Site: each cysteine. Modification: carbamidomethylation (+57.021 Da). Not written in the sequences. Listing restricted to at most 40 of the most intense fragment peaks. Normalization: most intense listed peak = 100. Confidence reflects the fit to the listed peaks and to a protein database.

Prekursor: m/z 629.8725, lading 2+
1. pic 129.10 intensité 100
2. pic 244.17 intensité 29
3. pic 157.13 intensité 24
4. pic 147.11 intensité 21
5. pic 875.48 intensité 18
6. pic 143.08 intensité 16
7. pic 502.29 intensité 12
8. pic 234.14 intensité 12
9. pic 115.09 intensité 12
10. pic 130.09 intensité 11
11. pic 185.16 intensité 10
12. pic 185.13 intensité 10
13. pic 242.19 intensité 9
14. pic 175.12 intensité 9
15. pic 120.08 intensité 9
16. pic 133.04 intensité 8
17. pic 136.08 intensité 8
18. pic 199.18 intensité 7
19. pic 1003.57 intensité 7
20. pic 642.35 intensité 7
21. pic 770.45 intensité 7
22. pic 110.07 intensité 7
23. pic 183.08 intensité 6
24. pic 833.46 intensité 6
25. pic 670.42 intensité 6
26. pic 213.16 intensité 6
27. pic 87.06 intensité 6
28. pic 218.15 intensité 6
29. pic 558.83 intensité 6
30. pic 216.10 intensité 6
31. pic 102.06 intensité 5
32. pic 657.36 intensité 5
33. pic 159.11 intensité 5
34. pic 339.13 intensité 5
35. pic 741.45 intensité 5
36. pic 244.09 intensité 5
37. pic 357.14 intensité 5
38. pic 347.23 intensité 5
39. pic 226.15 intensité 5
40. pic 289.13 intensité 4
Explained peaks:
y1 +K: 147.11
y2 +S: 234.14
y3 +L: 347.23
y8: 875.48
y9 +K: 1003.57
y9++: 502.29
y10++ +L: 558.83
b1 +[Carbamyl]-V: 143.08
y1-H2O: 129.10
y1-NH3: 130.09
a1: 115.09
E immonium: 102.06
Possible identities: {"[Carbamyl]-VLKGDVEKLSK": "99%"}
Precursor mass error: +0.9 ppm
Matched intensity: 50%
Bonds covered: 6 of 10
Species: Homo sapiens

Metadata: The sample was taken from Homo sapiens. Sample details: material: lung tissue; clinical group: lung squamous cell carcinoma tumor; method: label-free LC-MS/MS, Q Exactive, basic reversed-phase fractionation; fraction: bRPLC fraction 12. Proteolysis was carried out with trypsin. Tandem mass spectra were obtained by HCD.